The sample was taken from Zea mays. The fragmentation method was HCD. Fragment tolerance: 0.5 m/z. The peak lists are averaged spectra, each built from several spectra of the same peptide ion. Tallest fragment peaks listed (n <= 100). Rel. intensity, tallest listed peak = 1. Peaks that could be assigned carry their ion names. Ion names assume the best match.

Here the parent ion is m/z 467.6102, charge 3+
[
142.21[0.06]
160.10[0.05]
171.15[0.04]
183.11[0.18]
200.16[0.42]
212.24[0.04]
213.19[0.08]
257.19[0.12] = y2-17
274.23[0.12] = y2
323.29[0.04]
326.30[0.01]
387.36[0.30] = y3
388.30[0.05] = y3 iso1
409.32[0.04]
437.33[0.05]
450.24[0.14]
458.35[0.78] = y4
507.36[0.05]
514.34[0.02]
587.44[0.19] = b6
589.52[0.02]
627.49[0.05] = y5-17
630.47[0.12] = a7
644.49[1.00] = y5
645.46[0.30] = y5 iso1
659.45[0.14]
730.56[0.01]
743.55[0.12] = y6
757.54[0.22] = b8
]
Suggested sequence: IHAPPAAVWAIVR, confident, 99%
Formula: C67H105N19O14; Theoretical neutral mass: 1399.8088 Da; Matched intensity: 71%; Bond coverage: 6 of 12